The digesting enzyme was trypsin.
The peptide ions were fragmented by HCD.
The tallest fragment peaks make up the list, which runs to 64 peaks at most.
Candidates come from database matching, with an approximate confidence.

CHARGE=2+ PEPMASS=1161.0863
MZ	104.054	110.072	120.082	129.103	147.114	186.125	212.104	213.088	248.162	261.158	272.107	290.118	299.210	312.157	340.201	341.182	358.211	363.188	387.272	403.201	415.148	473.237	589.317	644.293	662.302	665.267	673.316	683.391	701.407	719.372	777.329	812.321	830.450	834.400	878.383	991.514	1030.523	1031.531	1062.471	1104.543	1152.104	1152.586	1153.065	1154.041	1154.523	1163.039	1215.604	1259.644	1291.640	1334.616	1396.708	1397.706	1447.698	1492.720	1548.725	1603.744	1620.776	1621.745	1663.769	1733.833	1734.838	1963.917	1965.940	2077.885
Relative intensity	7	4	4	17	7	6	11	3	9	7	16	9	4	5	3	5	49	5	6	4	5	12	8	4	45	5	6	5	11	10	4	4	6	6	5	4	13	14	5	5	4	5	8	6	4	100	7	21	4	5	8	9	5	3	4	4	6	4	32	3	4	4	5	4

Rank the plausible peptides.
GTMLGKIEFEGQPVDFVDPNK
Reliability: 0.99

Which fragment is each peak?
104.054 immonium M, 120.082 immonium F, 129.103 y1-H2O, 147.114 y1, 261.158 y2, 272.107 b3-H2O, 290.118 b3, 299.210 internal LGK, 312.157 internal PVD, 340.201 y3-H2O, 341.182 y3-NH3, 358.211 y3, 403.201 b4, 473.237 y4, 683.391 b7-H2O, 701.407 b7, 719.372 y6, 830.450 b8, 834.400 y7, 1030.523 y9, 1031.531 y9 13C, 1152.586 prec-NH3^2+, 1215.604 y11, 1291.640 b12, 1603.744 y14-NH3, 1620.776 y14, 1733.833 y15, 1734.838 y15 13C

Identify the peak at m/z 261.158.
The peak at m/z 261.158 is assigned to y2, which represents the last 2 residues (NK), charge 1+.

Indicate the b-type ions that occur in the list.
b3, b4, b7, b8 and b12.

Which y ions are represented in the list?
y1, y2, y3, y4, y6, y7, y9, y11, y14 and y15.

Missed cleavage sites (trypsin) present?
No cut occurred after K6, so the count is 1.